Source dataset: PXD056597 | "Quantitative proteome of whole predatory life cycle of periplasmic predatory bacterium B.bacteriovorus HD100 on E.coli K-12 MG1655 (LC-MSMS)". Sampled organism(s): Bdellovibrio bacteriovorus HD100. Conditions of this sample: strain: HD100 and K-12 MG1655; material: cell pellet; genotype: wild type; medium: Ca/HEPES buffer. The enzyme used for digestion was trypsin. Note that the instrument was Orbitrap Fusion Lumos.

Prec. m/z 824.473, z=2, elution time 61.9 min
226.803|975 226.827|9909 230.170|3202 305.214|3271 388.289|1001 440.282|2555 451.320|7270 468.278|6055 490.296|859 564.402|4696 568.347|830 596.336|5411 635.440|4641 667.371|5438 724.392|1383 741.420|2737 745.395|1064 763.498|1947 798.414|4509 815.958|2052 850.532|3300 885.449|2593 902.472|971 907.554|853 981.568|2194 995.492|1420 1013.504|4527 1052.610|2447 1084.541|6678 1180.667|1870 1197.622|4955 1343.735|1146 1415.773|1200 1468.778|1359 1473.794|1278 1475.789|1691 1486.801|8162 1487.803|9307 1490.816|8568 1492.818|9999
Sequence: (tmtpro)-YQAMSQALK(tmtpro) (99%)
Formula: C61[13C]14H124N14[15N]4O20S; Cleavages seen: 8 of 8; Source protein: Diaminopimelate decarboxylase (lysA, Q6MM66); Location: 40-48; Stretches of unproven order: none
Peak annotations: 451.32 [y1 +K(tmtpro)], 564.40 [y2 +L], 635.44 [y3 +A], 763.50 [y4 +Q], 850.53 [y5 +S], 981.57 [y6 +M], 1052.61 [y7 +A], 1180.67 [y8 +Q], 468.28 [b1 +(tmtpro)-Y], 596.34 [b2 +Q], 667.37 [b3 +A], 798.41 [b4 +M], 885.45 [b5 +S], 1013.50 [b6 +Q], 1084.54 [b7 +A], 1197.62 [b8 +L], 995.49 [b6-H2O], 440.28 [a1], 568.35 [a2], 815.96 [precursor-NH3++], 305.21 [tag ion]